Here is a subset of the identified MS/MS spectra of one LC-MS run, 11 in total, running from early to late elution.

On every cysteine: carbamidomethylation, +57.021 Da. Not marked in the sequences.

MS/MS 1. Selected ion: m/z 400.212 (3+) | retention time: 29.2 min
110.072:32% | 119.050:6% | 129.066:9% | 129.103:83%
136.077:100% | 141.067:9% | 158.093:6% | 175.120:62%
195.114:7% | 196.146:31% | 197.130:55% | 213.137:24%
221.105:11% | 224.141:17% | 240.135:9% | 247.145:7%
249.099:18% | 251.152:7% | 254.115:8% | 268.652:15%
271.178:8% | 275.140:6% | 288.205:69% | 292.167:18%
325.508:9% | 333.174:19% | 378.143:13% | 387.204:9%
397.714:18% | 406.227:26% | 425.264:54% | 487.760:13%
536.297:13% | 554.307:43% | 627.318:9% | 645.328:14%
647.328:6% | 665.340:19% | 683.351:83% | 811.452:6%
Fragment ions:
  175.120 y1 +R
  288.205 y2 +L
  425.264 y3 +H
  213.137 y3²⁺
  554.307 y4 +E
  683.351 y5 +E
  811.452 y6 +K
  406.227 y6²⁺
  487.760 y7²⁺ +Y
  325.508 y7³⁺
  645.328 b5
  158.093 y1-NH3
  271.178 y2-NH3
  536.297 y4-H2O
  268.652 y4-H2O²⁺
  665.340 y5-H2O
  333.174 y5-H2O²⁺
  397.714 y6-NH3²⁺
  627.318 b5-H2O
  197.130 a2
  251.152 HL internal
  292.167 YK internal
  110.072 imm. H
  136.077 imm. Y
Plausible peptides:
1. [Gln->pyro-Glu]-QLYKEEHLR | 99%
Calculated mass: 1197.6142 Da
Protein: Exocyst complex component 3 (EXOC3, O60645)
Position in protein: 470-478
Protein's organism: Homo sapiens
Precursor neutral mass: 1197.614 Da

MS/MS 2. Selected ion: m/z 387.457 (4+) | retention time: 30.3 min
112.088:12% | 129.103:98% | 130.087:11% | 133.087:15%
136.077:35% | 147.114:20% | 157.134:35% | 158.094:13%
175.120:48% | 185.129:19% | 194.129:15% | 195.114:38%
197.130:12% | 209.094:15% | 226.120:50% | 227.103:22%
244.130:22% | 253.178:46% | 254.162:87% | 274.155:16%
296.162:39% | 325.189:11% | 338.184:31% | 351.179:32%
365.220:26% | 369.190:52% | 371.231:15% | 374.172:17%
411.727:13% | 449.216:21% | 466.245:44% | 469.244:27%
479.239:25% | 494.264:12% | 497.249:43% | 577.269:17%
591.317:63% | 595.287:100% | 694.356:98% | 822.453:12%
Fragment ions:
  175.120 y1 +R
  338.184 y2 +Y
  466.245 y3 +Q
  595.287 y4 +E
  694.356 y5 +V
  822.453 y6 +K
  411.727 y6²⁺
  469.244 y7²⁺ +D
  254.162 b2 +RP
  369.190 b3 +D
  497.249 b4 +Q
  158.094 y1-NH3
  449.216 y3-NH3
  351.179 b3-H2O
  479.239 b4-H2O
  244.130 DK internal
  112.088 imm. R-NH3
  136.077 imm. Y
Plausible peptides:
1. RPDQLDKVEQYR | 99%
Calculated mass: 1545.7900 Da
Protein: Exocyst complex component 3 (EXOC3, O60645)
Position in protein: 22-33
Protein's organism: Homo sapiens
Precursor neutral mass: 1545.799 Da

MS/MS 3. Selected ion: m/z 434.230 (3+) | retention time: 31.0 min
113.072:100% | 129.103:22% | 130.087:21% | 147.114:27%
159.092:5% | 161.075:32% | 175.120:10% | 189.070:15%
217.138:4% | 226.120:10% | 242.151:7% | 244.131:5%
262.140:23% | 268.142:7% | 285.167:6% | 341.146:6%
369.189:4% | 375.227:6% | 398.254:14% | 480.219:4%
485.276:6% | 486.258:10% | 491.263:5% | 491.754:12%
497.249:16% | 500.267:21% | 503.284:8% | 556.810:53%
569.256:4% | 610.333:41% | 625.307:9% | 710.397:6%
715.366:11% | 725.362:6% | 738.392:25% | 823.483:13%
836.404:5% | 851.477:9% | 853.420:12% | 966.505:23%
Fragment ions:
  147.114 y1 +K
  262.140 y2 +D
  375.227 y3 +L
  503.284 y4 +Q
  715.366 y6 +PD
  500.267 y8²⁺ +QR
  556.810 y9²⁺ +L
  189.070 b2 +GM
  129.103 y1-H2O
  130.087 y1-NH3
  244.131 y2-H2O
  485.276 y4-H2O
  486.258 y4-NH3
  491.263 y8-H2O²⁺
  491.754 y8-NH3²⁺
  161.075 a2
  242.151 LQ internal
  285.167 QR internal
  341.146 PDQ internal
  369.189 RPD internal
  398.254 LQR internal
  497.249 QRPD internal
  569.256 PDQLD internal
Plausible peptides:
1. GMLQRPDQLDK | 99%
Calculated mass: 1299.6605 Da
Protein: Exocyst complex component 3 (EXOC3, O60645)
Position in protein: 18-28
Protein's organism: Homo sapiens
Precursor neutral mass: 1299.668 Da

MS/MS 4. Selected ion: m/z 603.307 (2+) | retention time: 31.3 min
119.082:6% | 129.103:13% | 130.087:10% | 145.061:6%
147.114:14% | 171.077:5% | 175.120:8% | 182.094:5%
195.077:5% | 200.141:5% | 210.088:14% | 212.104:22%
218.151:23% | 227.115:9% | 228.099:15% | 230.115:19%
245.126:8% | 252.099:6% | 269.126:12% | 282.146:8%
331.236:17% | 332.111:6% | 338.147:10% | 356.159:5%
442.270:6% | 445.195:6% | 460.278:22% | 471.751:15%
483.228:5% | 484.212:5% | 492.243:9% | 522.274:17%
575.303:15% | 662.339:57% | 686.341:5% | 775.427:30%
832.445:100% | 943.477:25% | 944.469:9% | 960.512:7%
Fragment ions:
  147.114 y1 +K
  218.151 y2 +A
  331.236 y3 +L
  460.278 y4 +E
  575.303 y5 +D
  662.339 y6 +S
  775.427 y7 +L
  832.445 y8 +G
  960.512 y9 +Q
  145.061 b2 +GS
  129.103 y1-H2O
  130.087 y1-NH3
  200.141 y2-H2O
  442.270 y4-H2O
  943.477 y9-NH3
  471.751 y9-H2O²⁺
  522.274 y10-H2O²⁺
  228.099 b3-H2O
  356.159 b4-H2O
  212.104 TQ-H2O internal
  230.115 TQ internal
  332.111 SDE internal
  445.195 LSDE internal
Plausible peptides:
1. GSTQGLSDELAK | 99%
Calculated mass: 1204.5935 Da
Protein: Exocyst complex component 3 (EXOC3, O60645)
Position in protein: 178-189
Protein's organism: Homo sapiens
Precursor neutral mass: 1204.599 Da

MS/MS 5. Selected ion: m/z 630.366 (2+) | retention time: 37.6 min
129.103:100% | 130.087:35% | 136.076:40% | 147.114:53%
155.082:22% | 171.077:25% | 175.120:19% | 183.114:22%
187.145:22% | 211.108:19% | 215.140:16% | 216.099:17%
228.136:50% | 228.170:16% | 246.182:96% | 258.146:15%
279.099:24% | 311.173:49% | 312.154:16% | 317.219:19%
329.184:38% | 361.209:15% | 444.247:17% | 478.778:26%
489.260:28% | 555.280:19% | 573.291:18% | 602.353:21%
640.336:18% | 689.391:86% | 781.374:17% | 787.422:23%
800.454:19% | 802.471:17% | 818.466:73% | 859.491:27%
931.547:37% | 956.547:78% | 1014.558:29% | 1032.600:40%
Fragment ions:
  147.114 y1 +K
  246.182 y2 +V
  361.209 y3 +D
  818.466 y7
  931.547 y8 +I
  1032.600 y9 +T
  228.136 b2 +IN
  329.184 b3 +T
  1014.558 b9
  129.103 y1-H2O
  130.087 y1-NH3
  228.170 y2-H2O
  800.454 y7-H2O
  211.108 b2-NH3
  311.173 b3-H2O
  312.154 b3-NH3
  640.336 b6-H2O
  187.145 TI-CO internal
  215.140 TI internal
  216.099 NT internal
  444.247 SLKD internal
Plausible peptides:
1. INTIESLKDVK | 99%
Calculated mass: 1258.7133 Da
Protein: Exocyst complex component 3 (EXOC3, O60645)
Position in protein: 90-100
Protein's organism: Homo sapiens
Precursor neutral mass: 1258.717 Da

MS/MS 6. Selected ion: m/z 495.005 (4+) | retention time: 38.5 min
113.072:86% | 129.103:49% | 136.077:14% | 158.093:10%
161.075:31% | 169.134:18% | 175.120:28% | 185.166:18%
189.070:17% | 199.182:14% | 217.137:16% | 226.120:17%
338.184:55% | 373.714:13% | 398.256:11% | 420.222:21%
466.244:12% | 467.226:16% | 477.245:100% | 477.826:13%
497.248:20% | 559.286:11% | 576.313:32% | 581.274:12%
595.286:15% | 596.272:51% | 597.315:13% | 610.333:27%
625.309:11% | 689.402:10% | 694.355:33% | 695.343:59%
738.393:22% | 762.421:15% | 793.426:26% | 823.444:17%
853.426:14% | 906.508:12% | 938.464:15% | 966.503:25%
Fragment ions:
  175.120 y1 +R
  338.184 y2 +Y
  467.226 y3 +Q[Deamidated]
  596.272 y4 +E
  695.343 y5 +V
  823.444 y6 +K
  938.464 y7 +D
  559.286 y13³⁺
  189.070 b2 +GM
  158.093 y1-NH3
  161.075 a2
  398.256 LQR internal
  497.248 QRPD internal
  136.077 imm. Y
Plausible peptides:
1. GMLQRPDQLDKVEQ[Deamidated]YR | 95%
Calculated mass: 1975.9786 Da
Protein: Exocyst complex component 3 (EXOC3, O60645)
Position in protein: 18-33
Protein's organism: Homo sapiens
Precursor neutral mass: 1975.991 Da

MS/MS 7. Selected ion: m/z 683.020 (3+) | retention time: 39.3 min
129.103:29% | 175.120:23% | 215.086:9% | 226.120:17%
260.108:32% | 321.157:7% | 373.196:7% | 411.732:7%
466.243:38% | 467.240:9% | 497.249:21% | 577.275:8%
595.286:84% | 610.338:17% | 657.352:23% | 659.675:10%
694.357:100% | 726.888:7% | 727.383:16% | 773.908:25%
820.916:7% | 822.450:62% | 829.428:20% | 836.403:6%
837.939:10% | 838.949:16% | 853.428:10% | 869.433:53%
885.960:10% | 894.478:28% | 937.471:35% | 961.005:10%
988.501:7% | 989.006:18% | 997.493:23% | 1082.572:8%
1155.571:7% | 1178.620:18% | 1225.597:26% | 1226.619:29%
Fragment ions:
  175.120 y1 +R
  466.243 y3 +QY
  595.286 y4 +E
  694.357 y5 +V
  822.450 y6 +K
  411.732 y6²⁺
  937.471 y7 +D
  1178.620 y9 +QL
  773.908 y12²⁺ +RPD
  837.939 y13²⁺ +Q
  894.478 y14²⁺ +L
  988.501 y16²⁺ +GM
  260.108 b3 +AGM
  373.196 b4 +L
  657.352 b6 +QR
  869.433 b8 +PD
  997.493 b9 +Q
  1225.597 b11 +LD
  726.888 b13²⁺ +KV
  321.157 y2-NH3
  577.275 y4-H2O
  829.428 y13-NH3²⁺
  885.960 y14-NH3²⁺
  497.249 QRPD internal
Plausible peptides:
1. AGMLQRPDQLDKVEQYR | 99%
Calculated mass: 2046.0317 Da
Protein: Exocyst complex component 3 (EXOC3, O60645)
Position in protein: 17-33
Protein's organism: Homo sapiens
Precursor neutral mass: 2046.038 Da

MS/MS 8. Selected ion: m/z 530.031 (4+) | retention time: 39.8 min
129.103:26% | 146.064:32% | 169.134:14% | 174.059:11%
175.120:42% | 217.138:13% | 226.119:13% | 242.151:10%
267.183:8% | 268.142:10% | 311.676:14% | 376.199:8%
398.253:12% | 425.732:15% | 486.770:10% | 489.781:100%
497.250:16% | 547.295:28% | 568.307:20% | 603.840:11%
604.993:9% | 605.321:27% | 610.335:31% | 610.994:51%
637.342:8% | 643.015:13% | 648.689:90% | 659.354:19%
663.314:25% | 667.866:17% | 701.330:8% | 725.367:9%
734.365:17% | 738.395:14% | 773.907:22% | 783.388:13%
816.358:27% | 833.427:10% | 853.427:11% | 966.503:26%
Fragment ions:
  175.120 y1 +R
  311.676 y4²⁺ +QYR
  376.199 y5²⁺ +E
  425.732 y6²⁺ +V
  489.781 y7²⁺ +K
  547.295 y8²⁺ +D
  603.840 y9²⁺ +L
  667.866 y10²⁺ +Q
  773.907 y12²⁺ +PD
  568.307 y13³⁺ +R
  610.994 y14³⁺ +Q
  648.689 y15³⁺ +L
  486.770 y15⁴⁺
  174.059 b1 +[Acetyl]-M
  783.388 b6
  605.321 y4-NH3
  734.365 y5-NH3
  833.427 y6-NH3
  659.354 y10-NH3²⁺
  146.064 a1
  242.151 LQ internal
  398.253 LQR internal
  497.250 QRPD internal
Plausible peptides:
1. [Acetyl]-MLQRPDQLDKVEQYRR | 99%
Calculated mass: 2116.0848 Da
Protein: Exocyst complex component 3 (EXOC3, O60645)
Position in protein: 19-34
Protein's organism: Homo sapiens
Precursor neutral mass: 2116.095 Da

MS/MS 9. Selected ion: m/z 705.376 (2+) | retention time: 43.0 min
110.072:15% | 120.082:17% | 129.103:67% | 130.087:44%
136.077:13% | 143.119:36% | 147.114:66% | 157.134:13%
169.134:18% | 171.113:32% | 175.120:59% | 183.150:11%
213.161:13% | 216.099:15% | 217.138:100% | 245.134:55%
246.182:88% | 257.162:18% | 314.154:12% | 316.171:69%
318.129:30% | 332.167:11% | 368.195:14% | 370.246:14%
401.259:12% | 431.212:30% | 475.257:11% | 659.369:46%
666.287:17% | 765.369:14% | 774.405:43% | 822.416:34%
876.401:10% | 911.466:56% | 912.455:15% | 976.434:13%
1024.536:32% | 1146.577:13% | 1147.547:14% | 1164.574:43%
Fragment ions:
  147.114 y1 +K
  246.182 y2 +V
  475.257 y4 +ND
  659.369 y6 +AL
  774.405 y7 +N[Deamidated]
  911.466 y8 +H
  1024.536 y9 +L
  171.113 b2 +GL
  822.416 b8
  1164.574 b11 +LND
  129.103 y1-H2O
  130.087 y1-NH3
  368.195 b4-H2O
  1146.577 b11-H2O
  1147.547 b11-NH3
  143.119 a2
  216.099 SQ internal
  110.072 imm. H
Plausible peptides:
1. GLSQLHN[Deamidated]ALNDVK | 99%
Calculated mass: 1408.7310 Da
Protein: Exocyst complex component 3 (EXOC3, O60645)
Position in protein: 61-73
Protein's organism: Homo sapiens
Precursor neutral mass: 1408.737 Da

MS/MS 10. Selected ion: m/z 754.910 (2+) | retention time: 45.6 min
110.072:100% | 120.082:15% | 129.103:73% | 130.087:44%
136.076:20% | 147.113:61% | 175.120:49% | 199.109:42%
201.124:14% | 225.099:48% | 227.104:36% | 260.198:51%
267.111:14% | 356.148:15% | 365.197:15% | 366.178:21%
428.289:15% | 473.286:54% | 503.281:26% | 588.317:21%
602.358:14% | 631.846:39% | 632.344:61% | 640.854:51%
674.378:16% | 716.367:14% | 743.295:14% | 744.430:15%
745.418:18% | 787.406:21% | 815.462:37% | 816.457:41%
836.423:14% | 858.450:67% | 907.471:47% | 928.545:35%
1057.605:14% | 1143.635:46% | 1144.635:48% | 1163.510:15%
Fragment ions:
  147.113 y1 +K
  260.198 y2 +L
  503.281 y4 +EN
  602.358 y5 +V
  744.430 y7 +AA
  815.462 y8 +A
  928.545 y9 +L
  1143.635 y11 +SQ
  640.854 y12²⁺ +H
  366.178 b3 +VQ[Deamidated]H
  836.423 b8
  907.471 b9 +A
  129.103 y1-H2O
  130.087 y1-NH3
  631.846 y12-H2O²⁺
  632.344 y12-NH3²⁺
  201.124 a2
  225.099 HS internal
  267.111 Q[Deamidated]H internal
  110.072 imm. H
  1144.635 y11 iso1
Plausible peptides:
1. VQ[Deamidated]HSQLAAAVENLK | 95%
Calculated mass: 1507.7995 Da
Protein: Exocyst complex component 3 (EXOC3, O60645)
Position in protein: 104-117
Protein's organism: Homo sapiens
Precursor neutral mass: 1507.805 Da

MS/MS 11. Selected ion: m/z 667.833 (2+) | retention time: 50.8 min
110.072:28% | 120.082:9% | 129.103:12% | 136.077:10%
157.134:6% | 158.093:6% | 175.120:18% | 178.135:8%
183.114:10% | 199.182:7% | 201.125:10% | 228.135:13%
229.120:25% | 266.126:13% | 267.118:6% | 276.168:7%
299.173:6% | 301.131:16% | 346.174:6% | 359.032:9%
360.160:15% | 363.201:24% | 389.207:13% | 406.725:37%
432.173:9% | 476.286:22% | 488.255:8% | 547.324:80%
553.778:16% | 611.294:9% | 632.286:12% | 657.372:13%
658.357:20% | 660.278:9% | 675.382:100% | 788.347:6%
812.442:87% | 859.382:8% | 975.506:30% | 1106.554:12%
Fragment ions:
  175.120 y1 +R
  276.168 y2 +T
  363.201 y3 +S
  476.286 y4 +L
  547.324 y5 +A
  675.382 y6 +Q
  812.442 y7 +H
  406.725 y7²⁺
  975.506 y8 +Y
  488.255 y8²⁺
  1106.554 y9 +M
  553.778 y9²⁺
  611.294 y10²⁺ +N[Deamidated]
  229.120 b2 +LN[Deamidated]
  360.160 b3 +M
  660.278 b5 +YH
  788.347 b6 +Q
  859.382 b7 +A
  158.093 y1-NH3
  346.174 y3-NH3
  657.372 y6-H2O
  658.357 y6-NH3
  201.125 a2
  632.286 a5
  266.126 HQ internal
  301.131 YH internal
  432.173 MYH internal
  110.072 imm. H
  136.077 imm. Y
Plausible peptides:
1. LN[Deamidated]MYHQALSTR | 99%
Calculated mass: 1333.6449 Da
Protein: Exocyst complex component 3 (EXOC3, O60645)
Position in protein: 312-322
Protein's organism: Homo sapiens
Precursor neutral mass: 1333.651 Da

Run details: Sample: Homo sapiens. The fragments were produced by HCD.